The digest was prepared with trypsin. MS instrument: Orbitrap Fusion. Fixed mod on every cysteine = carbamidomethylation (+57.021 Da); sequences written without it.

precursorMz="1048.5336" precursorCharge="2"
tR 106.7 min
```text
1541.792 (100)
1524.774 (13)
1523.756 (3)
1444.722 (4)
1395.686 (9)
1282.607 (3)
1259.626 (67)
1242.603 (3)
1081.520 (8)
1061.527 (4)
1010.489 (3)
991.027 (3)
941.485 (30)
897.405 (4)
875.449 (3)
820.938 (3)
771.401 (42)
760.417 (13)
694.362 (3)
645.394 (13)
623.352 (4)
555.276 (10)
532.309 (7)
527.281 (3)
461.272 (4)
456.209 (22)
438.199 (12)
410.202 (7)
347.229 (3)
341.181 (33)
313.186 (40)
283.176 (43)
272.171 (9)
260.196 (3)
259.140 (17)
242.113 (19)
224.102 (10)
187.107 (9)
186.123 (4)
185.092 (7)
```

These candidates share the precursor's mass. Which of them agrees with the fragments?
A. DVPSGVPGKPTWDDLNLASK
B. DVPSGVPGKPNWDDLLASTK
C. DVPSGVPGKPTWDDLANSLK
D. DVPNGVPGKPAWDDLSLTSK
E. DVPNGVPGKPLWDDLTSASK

Choose C, DVPSGVPGKPTWDDLANSLK.

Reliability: high
Peak annotations:
185.092 PS internal
186.123 GK internal
187.107 a2
224.102 PSG-H2O internal
242.113 PSG internal
260.196 y2
283.176 PGK internal
341.181 VPSG internal
347.229 y3
438.199 b5-H2O
456.209 b5
461.272 y4
527.281 a6
532.309 y5
555.276 b6
645.394 y6
694.362 y12 2+
760.417 y7
771.401 y14 2+
820.938 y15 2+
875.449 y8
941.485 y18 2+
991.027 y19 2+
1061.527 y9
1242.603 y11-NH3
1259.626 y11
1524.774 y14-NH3
1541.792 y14